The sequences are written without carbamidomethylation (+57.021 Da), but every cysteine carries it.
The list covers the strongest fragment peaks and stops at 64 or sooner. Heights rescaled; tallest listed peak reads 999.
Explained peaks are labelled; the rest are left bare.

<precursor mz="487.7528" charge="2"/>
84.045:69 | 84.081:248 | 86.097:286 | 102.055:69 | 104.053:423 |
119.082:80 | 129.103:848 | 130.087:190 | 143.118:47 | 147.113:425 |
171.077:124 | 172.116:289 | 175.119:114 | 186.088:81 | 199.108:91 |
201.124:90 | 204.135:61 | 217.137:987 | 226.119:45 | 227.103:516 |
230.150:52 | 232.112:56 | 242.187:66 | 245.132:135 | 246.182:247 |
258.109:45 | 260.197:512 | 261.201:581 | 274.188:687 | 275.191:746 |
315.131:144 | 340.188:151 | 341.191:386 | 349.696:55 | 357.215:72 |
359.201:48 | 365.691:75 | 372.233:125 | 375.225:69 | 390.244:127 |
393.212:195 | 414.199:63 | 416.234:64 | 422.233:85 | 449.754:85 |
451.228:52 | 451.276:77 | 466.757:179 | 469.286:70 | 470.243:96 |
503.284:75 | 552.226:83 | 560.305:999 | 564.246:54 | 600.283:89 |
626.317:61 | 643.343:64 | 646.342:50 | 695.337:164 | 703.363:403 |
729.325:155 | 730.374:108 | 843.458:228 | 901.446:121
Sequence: no confident match

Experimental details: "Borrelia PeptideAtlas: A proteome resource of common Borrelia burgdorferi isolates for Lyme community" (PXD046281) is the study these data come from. Origin (species): Borreliella burgdorferi. Experimental condition: run type: fraction series; strain: B31-5A4; extract: total proteome, high pH reversed-phase fractionation; fraction: fraction 5.